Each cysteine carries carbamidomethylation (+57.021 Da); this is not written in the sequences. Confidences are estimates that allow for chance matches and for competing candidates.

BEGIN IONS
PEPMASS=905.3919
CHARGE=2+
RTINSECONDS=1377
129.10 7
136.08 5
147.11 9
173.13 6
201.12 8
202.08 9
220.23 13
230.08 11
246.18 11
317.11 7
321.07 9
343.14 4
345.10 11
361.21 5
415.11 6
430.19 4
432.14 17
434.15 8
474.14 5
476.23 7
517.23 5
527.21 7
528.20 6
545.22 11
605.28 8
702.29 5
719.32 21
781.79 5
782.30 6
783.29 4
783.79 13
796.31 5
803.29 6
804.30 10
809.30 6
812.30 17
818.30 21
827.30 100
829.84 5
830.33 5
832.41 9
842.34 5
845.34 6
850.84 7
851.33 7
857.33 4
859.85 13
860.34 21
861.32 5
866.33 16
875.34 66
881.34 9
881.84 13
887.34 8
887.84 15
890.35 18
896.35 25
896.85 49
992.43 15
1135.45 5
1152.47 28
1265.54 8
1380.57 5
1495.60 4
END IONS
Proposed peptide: ISNDDICCINEDDVK 90%
Mods: only the fixed ones
Chemical formula: C71H116N20O31S2
Precursor mass error: +7.5 ppm
Matched intensity: 30%
Bonds covered: 13 of 14
Taxon: Plasmodium falciparum
Observed mass: 1808.769 Da
Peak annotations: 147.11 y1; 246.18 y2; 361.21 y3; 476.23 y4; 605.28 y5; 719.32 y6; 832.41 y7; 992.43 y8; 1152.47 y9; 1265.54 y10; 1380.57 y11; 1495.60 y12; 201.12 b2; 430.19 b4; 545.22 b5; 129.10 y1-18; 702.29 y6-17; 1135.45 y9-17; 527.21 b5-18; 528.20 b5-17; 173.13 a2; 517.23 a5; 317.11 internal SND; 345.10 internal NDD; 432.14 internal SNDD; 434.15 internal ICC

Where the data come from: The specimen is from Plasmodium falciparum 3D7. Sample details: genotype: episomal PfRbx1-myc expression; treatment: Myc-Trap immunoprecipitation; extract: anti-Myc immunoprecipitate eluate. The enzyme used for digestion was trypsin. How were the spectra acquired? On Q Exactive HF, using HCD.